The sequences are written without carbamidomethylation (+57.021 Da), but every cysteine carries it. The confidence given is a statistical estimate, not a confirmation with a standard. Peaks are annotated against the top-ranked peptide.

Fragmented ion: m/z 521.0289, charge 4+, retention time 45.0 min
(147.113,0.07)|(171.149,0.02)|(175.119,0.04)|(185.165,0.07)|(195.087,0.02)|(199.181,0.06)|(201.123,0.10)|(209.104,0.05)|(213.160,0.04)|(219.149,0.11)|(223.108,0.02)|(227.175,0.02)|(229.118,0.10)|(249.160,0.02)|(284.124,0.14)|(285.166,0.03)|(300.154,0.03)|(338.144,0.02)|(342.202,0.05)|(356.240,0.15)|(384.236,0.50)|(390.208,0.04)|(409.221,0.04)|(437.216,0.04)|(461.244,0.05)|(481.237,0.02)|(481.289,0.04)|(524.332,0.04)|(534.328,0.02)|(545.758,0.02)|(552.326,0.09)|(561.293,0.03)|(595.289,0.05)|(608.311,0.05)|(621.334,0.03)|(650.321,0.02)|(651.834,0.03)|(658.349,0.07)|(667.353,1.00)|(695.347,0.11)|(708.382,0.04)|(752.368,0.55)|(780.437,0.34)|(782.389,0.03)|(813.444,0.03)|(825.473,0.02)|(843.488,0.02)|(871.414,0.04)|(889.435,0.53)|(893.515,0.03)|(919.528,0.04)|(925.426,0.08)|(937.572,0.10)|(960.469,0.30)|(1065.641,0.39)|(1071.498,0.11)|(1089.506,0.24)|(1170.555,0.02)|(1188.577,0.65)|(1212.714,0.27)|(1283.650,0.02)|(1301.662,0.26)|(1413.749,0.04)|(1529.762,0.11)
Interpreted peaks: 667.353 = b7+ | 1188.577 = y11+ | 752.368 = y7+ | 889.435 = y8+ | 384.236 = b4+ | 780.437 = b8+ | 960.469 = y9+ | 1301.662 = y12+ | 1089.506 = y10+ | 356.240 = a4+ | 284.124 = int PAD | 1071.498 = y10-H2O+ | 695.347 = y6+ | 1529.762 = y14+ | 229.118 = int DL | 201.123 = int DL-CO | 552.326 = b6+ | 185.165 = int IV-CO | 199.181 = int LI-CO | 209.104 = int AH | 342.202 = int DLI | 608.311 = y5+ | 461.244 = y4+ | 175.119 = y1+ | 213.160 = int IV | 524.332 = a6+ | 390.208 = y3+ | 481.289 = b5+ | 871.414 = y8-H2O+ | 437.216 = int VEAH | 285.166 = b3+ | 300.154 = int ADL | 893.515 = b9+ | 1283.650 = y12-H2O+ | 650.321 = b7-NH3+ | 195.087 = int HG | 1170.555 = y11-H2O+ | 338.144 = int EAH | 227.175 = int LI
Interpretation: RAGVPADLIVEAHGSFASQR
ID confidence: 0.99
Formula: C90H145N29O28
Theoretical neutral mass: 2080.0814 Da
Precursor mass error: +2.5 ppm
Matched intensity: 79%
Bonds covered: 16 of 19
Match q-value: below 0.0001
Source protein: NAD-dependent protein deacetylase (SMACR_01219, A0A8S8ZNY2)
Position in protein: 133-152

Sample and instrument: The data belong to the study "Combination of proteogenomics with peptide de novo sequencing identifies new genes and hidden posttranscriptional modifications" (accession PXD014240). Sample organism: Sordaria macrospora. Experimental condition: strain: R19027 (wild type); genotype: wild type; genome: PRJNA391581; material: mycelium; time: 7 days; medium: BMM liquid medium; method: trypsin digestion, pH 8. Cleavage enzyme: trypsin.